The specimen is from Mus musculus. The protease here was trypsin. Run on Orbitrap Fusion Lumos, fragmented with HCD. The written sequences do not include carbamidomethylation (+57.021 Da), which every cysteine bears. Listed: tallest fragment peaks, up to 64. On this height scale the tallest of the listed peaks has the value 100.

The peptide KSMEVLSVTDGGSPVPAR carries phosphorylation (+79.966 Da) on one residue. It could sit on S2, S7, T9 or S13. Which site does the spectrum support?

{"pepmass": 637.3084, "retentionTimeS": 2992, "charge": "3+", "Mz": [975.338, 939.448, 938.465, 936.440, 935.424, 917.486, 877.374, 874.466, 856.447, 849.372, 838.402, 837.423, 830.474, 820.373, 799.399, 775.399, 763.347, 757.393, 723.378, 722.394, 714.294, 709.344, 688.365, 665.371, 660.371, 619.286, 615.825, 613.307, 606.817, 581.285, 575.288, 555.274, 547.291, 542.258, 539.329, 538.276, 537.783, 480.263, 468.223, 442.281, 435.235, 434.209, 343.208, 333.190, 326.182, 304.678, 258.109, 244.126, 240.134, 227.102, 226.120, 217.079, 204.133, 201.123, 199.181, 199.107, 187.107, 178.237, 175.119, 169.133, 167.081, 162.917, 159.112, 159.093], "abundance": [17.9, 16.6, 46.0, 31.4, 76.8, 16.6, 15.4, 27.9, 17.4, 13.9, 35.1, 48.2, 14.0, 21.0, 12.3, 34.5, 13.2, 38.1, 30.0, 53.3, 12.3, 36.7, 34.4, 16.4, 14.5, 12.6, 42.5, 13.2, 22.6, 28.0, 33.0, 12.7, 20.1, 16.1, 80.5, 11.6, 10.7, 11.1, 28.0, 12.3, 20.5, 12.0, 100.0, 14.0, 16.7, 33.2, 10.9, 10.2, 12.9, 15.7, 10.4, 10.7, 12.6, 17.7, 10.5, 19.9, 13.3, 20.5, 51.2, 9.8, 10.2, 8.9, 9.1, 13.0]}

The modification resides on S13; written in full, KSMEVLSVTDGGS[+79.9663]PVPAR. The evidence from y7 at 763.347 and y8 at 820.373 fits S13 and not T9. For b7 at 775.399, y8 at 820.373 and b8 at 874.466, S13 gives a match and placement on S7 gives none. Supporting ion data: b5 at 575.288, b6 at 688.365 and b7 at 775.399. Fit: S13, not S2.

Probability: 99%
Identified fragments:
- int. SV-CO, 159.11
- y1, 175.12
- int. SV, 187.11
- b2-NH3, 199.11
- int. LS, 201.12
- y6-H3PO4²⁺, 304.68
- y3-NH3, 326.18
- y7-H3PO4²⁺, 333.19
- y3, 343.21
- y4, 442.28
- y5, 539.33
- a5, 547.29
- b5, 575.29
- a6, 660.37
- y7-H3PO4, 665.37
- b6, 688.37
- y14-NH3²⁺, 709.34
- y8-H3PO4, 722.39
- b7-H2O, 757.39
- y7, 763.35
- b7, 775.40
- y8, 820.37
- y9-H3PO4, 837.42
- b8-H2O, 856.45
- b8, 874.47
- y10-H3PO4, 938.47